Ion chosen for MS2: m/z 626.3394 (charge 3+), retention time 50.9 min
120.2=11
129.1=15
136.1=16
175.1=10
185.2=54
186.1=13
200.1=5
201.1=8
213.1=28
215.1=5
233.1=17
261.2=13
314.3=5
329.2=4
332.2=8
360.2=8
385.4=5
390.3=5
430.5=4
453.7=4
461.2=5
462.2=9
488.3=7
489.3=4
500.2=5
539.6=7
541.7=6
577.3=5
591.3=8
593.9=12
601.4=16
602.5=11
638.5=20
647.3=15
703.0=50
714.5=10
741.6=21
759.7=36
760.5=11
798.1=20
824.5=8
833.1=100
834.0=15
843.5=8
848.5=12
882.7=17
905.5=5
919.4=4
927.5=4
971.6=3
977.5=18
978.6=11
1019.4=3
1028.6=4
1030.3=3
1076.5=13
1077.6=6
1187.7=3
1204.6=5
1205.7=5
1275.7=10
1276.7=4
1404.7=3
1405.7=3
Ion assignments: 175.1 [y1]; 462.2 [y4]; 591.3 [y5]; 848.5 [y7]; 977.5 [y8]; 1076.5 [y9]; 1204.6 [y10]; 1275.7 [y11]; 638.5 [y11(2+)]; 1404.7 [y12]; 703.0 [y12(2+)]; 759.7 [y13(2+)]; 833.1 [y14(2+)]; 882.7 [y15(2+)]; 213.1 [b2]; 1187.7 [y10-NH3]; 593.9 [y10-H2O(2+)]; 185.2 [a2]; 332.2 [a3]; 120.2 [immonium F]; 978.6 [y8+i]; 1077.6 [y9+i]; 1205.7 [y10+i]; 1276.7 [y11+i]; 1405.7 [y12+i]
Peptide: IVFLEAQVEEKESLSR
Confidence: very high, 99%
Mods: none | Monoisotopic mass: 1875.9942 Da | Precursor error: +1.2 ppm | Explained intensity: 58% | Bond coverage: 12 of 15 | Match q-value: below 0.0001 | Order not fixed by the main ion series: E10-K11, S13-S15

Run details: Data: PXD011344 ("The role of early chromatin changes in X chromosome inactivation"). Origin (species): Mus musculus. Sample conditions: strain: TX1072 female embryonic stem cell line or derived clone; material: embryonic stem cell nuclear extract; extract: anti-FLAG immunoprecipitation, on-bead digest. Peptides were generated by digestion with trypsin. Data were collected with HCD fragmentation on Orbitrap Fusion. The fragment scans are low resolution (about ±0.5 m/z).